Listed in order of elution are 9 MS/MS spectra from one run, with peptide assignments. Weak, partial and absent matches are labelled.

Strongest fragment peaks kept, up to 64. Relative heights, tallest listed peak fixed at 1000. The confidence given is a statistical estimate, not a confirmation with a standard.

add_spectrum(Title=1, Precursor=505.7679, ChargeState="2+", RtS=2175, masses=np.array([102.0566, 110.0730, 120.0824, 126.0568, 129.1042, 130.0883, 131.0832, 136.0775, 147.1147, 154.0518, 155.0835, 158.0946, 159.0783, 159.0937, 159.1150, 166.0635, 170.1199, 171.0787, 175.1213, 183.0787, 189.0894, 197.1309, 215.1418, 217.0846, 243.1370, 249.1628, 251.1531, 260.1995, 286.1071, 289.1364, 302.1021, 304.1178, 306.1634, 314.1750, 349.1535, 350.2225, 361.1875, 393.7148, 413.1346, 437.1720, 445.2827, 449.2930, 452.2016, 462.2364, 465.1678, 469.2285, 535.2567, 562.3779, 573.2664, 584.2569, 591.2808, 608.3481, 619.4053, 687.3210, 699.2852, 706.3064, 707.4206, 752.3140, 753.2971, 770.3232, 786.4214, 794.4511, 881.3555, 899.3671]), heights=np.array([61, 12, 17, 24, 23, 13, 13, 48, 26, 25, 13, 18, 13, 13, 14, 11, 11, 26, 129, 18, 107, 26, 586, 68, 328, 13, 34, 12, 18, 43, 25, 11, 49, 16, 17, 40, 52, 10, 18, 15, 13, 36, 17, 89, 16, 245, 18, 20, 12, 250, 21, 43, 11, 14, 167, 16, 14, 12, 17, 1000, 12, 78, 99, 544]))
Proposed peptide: SESVYNAIK - 0.90
Precursor mass error: +13.1 ppm
Bond coverage: 6 of 8
Measured neutral mass: 1009.521 Da
Cleavage: one end was not made by the enzyme
Order not fixed by the main ion series: S1-E2, N6-A7
Ions assigned: 102.06 = imm(E), 129.10 = y(1)-18, 130.09 = y(1)-17, 136.08 = imm(Y), 147.11 = y(1), 189.09 = a(2), 217.08 = b(2), 260.20 = y(2), 286.11 = b(3)-18, 304.12 = b(3), 445.28 = y(4), 608.35 = y(5), 707.42 = y(6), 794.45 = y(7)

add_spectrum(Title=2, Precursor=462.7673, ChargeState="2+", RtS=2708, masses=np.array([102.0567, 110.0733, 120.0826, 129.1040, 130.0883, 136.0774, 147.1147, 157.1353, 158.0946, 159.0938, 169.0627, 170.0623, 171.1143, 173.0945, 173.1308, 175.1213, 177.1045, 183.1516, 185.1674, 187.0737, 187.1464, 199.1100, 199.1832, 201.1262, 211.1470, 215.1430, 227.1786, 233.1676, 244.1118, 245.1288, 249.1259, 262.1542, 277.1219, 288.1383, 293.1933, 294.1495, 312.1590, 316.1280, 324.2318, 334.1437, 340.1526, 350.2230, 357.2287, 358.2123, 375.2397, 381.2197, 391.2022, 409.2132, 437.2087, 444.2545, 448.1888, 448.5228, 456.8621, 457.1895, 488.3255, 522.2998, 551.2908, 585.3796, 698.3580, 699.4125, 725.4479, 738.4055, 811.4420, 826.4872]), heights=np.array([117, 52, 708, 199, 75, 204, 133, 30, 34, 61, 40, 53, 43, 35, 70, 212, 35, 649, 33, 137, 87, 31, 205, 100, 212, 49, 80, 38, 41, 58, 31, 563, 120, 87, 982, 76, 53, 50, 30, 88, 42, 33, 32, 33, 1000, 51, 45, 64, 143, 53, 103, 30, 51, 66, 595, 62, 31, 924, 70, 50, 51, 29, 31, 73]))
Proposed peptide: ED[-18.0106]LPIISR - 0.60; else E[-18.0106]DLPIISR - 0.30
Measured neutral mass: 923.520 Da
Ions assigned (top candidate): 102.06 = a(1), 158.09 = y(1)-17, 173.13 = internal-IS-28, 175.12 = y(1), 183.15 = internal-LP-28, 199.18 = internal-II-28, 201.13 = internal-IS, 211.15 = internal-LP, 227.18 = internal-II, 245.13 = y(2)-17, 262.15 = y(2), 293.19 = y(5)^2+, 312.16 = a(3), 324.23 = internal-LPI, 340.15 = b(3), 357.23 = y(3)-18, 358.21 = y(3)-17, 375.24 = y(3), 409.21 = a(4), 437.21 = b(4), 488.33 = y(4), 585.38 = y(5)

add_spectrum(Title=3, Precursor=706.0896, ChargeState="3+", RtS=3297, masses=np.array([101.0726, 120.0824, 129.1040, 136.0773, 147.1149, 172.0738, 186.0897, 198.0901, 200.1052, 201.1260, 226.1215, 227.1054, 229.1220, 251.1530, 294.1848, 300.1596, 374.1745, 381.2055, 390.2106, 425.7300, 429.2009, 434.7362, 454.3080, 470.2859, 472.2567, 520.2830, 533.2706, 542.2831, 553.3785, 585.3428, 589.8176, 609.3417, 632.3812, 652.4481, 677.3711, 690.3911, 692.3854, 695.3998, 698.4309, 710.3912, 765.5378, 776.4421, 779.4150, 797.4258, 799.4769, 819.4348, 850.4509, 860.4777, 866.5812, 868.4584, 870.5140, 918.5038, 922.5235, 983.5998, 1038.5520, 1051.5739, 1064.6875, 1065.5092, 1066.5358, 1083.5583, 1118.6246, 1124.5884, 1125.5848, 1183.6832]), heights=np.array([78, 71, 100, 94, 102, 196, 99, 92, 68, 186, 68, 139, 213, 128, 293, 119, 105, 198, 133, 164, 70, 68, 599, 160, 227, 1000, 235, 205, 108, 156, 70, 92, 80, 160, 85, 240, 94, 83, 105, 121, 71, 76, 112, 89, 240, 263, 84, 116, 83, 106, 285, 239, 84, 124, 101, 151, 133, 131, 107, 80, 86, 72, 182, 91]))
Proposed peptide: KPLMPQLNEPTTIVVPPLK with an M+1 precursor - 0.99
Bond coverage: 10 of 18
Measured neutral mass: 2115.247 Da (M+1 peak)
Order not fixed by the main ion series: K1-M4, P5-Q6, L7-N8, P10-T11, P16-L18
Ions assigned: 101.07 = imm(Q), 129.10 = y(1)-18, 147.11 = y(1), 454.31 = y(4), 470.29 = b(4), 553.38 = y(5), 652.45 = y(6), 695.40 = b(6), 765.54 = y(7), 866.58 = y(8), 922.52 = b(8), 1051.57 = b(9), 1064.69 = y(10)

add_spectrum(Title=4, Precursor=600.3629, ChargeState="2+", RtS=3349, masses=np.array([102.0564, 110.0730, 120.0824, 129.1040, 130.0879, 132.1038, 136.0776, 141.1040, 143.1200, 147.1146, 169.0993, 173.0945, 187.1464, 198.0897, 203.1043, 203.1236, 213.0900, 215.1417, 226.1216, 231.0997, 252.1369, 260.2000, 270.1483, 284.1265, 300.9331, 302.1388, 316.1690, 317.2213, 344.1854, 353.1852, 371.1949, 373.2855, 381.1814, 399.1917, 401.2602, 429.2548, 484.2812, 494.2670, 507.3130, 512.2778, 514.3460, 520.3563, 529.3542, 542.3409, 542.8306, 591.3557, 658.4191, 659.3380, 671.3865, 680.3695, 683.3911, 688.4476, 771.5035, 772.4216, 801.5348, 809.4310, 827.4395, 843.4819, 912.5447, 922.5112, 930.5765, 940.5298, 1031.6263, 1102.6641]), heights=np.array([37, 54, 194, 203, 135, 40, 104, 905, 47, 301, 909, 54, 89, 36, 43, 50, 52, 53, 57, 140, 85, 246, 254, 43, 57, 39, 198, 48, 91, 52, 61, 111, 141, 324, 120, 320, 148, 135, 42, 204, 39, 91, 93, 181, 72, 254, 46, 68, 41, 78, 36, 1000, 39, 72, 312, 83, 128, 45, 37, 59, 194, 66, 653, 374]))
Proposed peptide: PATELPAFIIK - 0.99
Precursor mass error: +12.6 ppm
Bond coverage: 9 of 10
Measured neutral mass: 1198.711 Da
Order not fixed by the main ion series: P6-A7
Ions assigned: 102.06 = imm(E), 120.08 = imm(F), 129.10 = y(1)-18, 130.09 = y(1)-17, 141.10 = a(2), 147.11 = y(1), 169.10 = b(2), 173.09 = internal-AT, 203.10 = internal-TE-28, 213.09 = internal-TE-18, 231.10 = internal-TE, 252.14 = b(3)-18, 260.20 = y(2), 270.15 = b(3), 284.13 = internal-ATE-18, 302.14 = internal-ATE, 316.17 = internal-PAF, 344.19 = internal-TEL, 371.19 = a(4), 373.29 = y(3), 381.18 = b(4)-18, 399.19 = b(4), 429.25 = internal-LPAF, 484.28 = a(5), 494.27 = b(5)-18, 507.31 = y(9)-18^2+, 512.28 = b(5), 520.36 = y(4), 542.34 = internal-PAFII, 542.83 = y(10)-18^2+, 591.36 = parent-18^2+, 680.37 = b(7), 688.45 = y(6), 801.53 = y(7), 809.43 = b(8)-18, 827.44 = b(8), 922.51 = b(9)-18, 930.58 = y(8), 940.53 = b(9), 1031.63 = y(9), 1102.66 = y(10)

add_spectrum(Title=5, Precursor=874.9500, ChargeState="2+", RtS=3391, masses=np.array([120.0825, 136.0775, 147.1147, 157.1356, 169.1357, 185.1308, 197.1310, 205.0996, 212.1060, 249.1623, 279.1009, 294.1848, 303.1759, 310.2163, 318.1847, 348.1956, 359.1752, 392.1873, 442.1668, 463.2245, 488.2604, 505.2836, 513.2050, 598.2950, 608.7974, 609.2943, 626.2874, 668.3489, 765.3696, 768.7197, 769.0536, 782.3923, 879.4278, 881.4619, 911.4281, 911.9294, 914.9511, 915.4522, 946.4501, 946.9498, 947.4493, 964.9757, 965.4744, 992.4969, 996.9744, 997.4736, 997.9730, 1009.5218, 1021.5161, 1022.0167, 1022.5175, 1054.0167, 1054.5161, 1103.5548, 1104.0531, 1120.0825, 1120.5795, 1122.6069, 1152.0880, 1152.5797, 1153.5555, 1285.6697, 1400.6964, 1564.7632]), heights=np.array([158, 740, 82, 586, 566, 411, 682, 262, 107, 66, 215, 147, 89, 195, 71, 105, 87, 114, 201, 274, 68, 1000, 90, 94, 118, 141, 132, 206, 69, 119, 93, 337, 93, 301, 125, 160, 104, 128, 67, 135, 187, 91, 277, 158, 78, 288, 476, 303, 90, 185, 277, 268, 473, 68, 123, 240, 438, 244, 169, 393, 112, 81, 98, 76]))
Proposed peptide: AIYDYLQVNYPNFK with an M+1 precursor - 0.99
Bond coverage: 11 of 13
Measured neutral mass: 1747.885 Da (M+1 peak)
Order not fixed by the main ion series: A1-I2, P11-N12
Ions assigned: 120.08 = imm(F), 136.08 = imm(Y), 147.11 = y(1), 157.14 = a(2), 185.13 = b(2), 294.18 = y(2), 348.20 = b(3), 359.18 = internal-PNF, 392.19 = internal-IYD, 442.17 = internal-YDY, 463.22 = b(4), 488.26 = y(4)-17, 505.28 = y(4), 598.30 = a(5), 626.29 = b(5), 668.35 = y(5), 765.37 = y(6)-17, 782.39 = y(6), 881.46 = y(7), 992.50 = y(8)-17, 1009.52 = y(8), 1122.61 = y(9), 1285.67 = y(10), 1400.70 = y(11)

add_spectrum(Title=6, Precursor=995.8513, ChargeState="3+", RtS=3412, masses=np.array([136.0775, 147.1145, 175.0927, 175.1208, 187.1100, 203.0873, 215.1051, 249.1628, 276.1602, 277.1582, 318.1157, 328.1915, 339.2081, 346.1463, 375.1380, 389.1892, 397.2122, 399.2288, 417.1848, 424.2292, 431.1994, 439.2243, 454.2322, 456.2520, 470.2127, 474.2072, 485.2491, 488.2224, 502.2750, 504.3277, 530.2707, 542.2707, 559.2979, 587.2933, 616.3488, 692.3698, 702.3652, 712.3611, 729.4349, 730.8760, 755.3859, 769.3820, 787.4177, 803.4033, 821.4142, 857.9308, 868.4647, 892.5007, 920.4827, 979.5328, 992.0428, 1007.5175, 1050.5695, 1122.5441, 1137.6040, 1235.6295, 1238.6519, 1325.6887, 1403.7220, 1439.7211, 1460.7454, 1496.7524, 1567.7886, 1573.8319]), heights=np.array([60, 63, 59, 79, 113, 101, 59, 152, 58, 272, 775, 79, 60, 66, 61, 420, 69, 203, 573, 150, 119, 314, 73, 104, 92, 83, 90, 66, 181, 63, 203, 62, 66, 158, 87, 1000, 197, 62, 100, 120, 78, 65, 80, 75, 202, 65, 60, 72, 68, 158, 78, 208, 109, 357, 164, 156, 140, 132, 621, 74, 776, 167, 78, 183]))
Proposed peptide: AMDVLGPALDSVEPGVYEKLVDSYMKR with an M+3 precursor - 0.85
Bond coverage: 8 of 26
Measured neutral mass: 2984.532 Da (M+3 peak)
Order not fixed by the main ion series: A1-M2, P7-A8, D10-K26
Ions assigned: 136.08 = imm(Y), 175.09 = a(2), 175.12 = y(1), 203.09 = b(2), 318.12 = b(3), 389.19 = a(4), 417.18 = b(4), 502.28 = a(5), 530.27 = b(5), 559.30 = a(6), 587.29 = b(6), 755.39 = b(8), 868.46 = b(9)

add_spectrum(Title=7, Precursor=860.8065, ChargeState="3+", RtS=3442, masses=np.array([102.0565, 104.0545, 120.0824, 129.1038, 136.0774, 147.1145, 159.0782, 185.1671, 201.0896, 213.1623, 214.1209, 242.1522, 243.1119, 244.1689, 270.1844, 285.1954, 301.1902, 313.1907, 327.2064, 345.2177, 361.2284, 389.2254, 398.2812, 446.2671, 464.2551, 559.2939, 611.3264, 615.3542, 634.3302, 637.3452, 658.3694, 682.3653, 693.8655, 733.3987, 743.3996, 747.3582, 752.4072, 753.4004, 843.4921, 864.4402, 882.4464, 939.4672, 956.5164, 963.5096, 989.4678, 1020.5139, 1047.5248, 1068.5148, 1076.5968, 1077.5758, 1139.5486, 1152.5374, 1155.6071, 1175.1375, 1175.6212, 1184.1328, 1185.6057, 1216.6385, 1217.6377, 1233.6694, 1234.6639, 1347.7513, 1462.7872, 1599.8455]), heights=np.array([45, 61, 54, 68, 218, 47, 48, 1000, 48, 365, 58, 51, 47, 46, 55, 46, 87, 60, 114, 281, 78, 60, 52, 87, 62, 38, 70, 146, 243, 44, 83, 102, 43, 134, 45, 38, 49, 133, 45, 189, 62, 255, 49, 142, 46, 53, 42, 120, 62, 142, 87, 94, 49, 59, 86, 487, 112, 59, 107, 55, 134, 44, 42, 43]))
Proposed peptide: IVGGVNQLQAHDLGTLVMVGMTPTK with an M+1 precursor - 0.99
Bond coverage: 18 of 24
Measured neutral mass: 2579.398 Da (M+1 peak)
Order not fixed by the main ion series: N6-Q7, L8-A10, G14-T15, G20-M21, P23-T24
Ions assigned: 104.05 = imm(M), 129.10 = y(1)-18, 147.11 = y(1), 159.08 = internal-GT, 185.17 = a(2), 213.16 = b(2), 214.12 = internal-VN, 242.15 = internal-QL, 243.11 = internal-NQ, 270.18 = b(3), 313.19 = internal-LQA, 327.21 = b(4), 345.22 = y(3), 446.27 = y(4), 559.29 = y(5)-18, 634.33 = y(6), 733.40 = y(7), 743.40 = b(15)-18^2+, 752.41 = b(15)^2+, 864.44 = y(8), 956.52 = y(18)^2+, 963.51 = y(9), 1076.60 = y(10), 1077.58 = y(20)^2+, 1155.61 = y(22)^2+, 1175.62 = y(23)-17^2+, 1184.13 = y(23)^2+, 1217.64 = y(12)-17, 1233.67 = y(24)^2+, 1234.66 = y(12), 1347.75 = y(13), 1462.79 = y(14), 1599.85 = y(15)

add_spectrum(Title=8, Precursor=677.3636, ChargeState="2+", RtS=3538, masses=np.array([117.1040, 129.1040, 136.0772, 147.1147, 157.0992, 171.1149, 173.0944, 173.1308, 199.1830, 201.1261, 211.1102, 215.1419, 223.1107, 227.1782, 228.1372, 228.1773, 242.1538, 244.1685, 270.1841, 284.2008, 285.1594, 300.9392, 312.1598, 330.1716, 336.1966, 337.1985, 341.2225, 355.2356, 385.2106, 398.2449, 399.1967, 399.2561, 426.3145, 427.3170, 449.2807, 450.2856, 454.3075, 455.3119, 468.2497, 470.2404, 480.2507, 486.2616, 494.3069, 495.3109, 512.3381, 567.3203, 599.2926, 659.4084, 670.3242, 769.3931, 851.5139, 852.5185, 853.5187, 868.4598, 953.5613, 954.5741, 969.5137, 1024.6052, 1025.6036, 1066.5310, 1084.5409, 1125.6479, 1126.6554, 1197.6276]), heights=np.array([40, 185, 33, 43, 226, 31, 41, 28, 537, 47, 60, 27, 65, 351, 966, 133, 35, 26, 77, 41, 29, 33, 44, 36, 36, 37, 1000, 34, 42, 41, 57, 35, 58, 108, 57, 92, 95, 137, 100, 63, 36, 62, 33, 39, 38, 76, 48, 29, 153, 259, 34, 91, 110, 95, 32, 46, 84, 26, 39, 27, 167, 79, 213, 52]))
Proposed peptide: [+43.0058]-LLDTVVAEAHDK - 0.85
Precursor mass error: +14.1 ppm
Bond coverage: 8 of 11
Measured neutral mass: 1352.713 Da
Order not fixed by the main ion series: A7-E8, A9-D11
Ions assigned: 129.10 = a(1), 147.11 = y(1), 157.10 = b(1), 270.18 = b(2), 312.16 = internal-LDT-18, 330.17 = internal-LDT, 385.21 = b(3), 468.25 = b(4)-18, 470.24 = y(4), 486.26 = b(4), 567.32 = b(5)-18, 670.32 = y(6), 769.39 = y(7), 868.46 = y(8), 969.51 = y(9), 1066.53 = y(10)-18, 1084.54 = y(10), 1197.63 = y(11)

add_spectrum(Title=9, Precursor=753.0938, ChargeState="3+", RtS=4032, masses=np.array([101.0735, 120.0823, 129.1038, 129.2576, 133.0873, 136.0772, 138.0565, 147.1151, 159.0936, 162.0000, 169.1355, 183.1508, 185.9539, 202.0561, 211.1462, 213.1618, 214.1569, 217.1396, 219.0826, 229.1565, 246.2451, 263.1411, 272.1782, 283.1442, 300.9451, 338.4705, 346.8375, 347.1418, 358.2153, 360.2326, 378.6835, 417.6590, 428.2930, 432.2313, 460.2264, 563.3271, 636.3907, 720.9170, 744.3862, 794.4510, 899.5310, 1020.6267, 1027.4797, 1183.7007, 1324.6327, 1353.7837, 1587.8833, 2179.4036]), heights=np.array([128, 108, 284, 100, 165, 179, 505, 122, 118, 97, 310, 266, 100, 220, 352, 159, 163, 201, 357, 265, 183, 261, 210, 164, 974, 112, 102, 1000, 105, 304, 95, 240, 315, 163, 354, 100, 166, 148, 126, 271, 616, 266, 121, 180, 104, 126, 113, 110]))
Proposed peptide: AM[+15.9949]QLPIFSGLYSAILHAPALK - 0.99
Precursor mass error: +11.3 ppm
Bond coverage: 11 of 20
Measured neutral mass: 2256.260 Da
Cleavage: one end was not made by the enzyme
Order not fixed by the main ion series: A1-M2, P5-I6, G9-L10, S12-L15, H16-A17, P18-L20
Ions assigned: 120.08 = imm(F), 129.10 = y(1)-18, 136.08 = imm(Y), 147.12 = y(1), 219.08 = b(2), 283.14 = b(3)-64, 347.14 = b(3), 358.22 = internal-PIF, 428.29 = y(4), 432.23 = a(4), 460.23 = b(4), 636.39 = y(6), 720.92 = y(14)^2+, 794.45 = y(15)^2+, 899.53 = y(17)^2+, 1020.63 = y(10), 1183.70 = y(11), 1353.78 = y(13), 1587.88 = y(15)

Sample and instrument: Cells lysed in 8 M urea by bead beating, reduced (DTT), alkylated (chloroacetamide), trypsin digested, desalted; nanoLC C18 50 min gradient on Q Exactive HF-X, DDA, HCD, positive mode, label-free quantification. Protease used: trypsin. MS/MS on Q Exactive HF-X, fragmentation by HCD.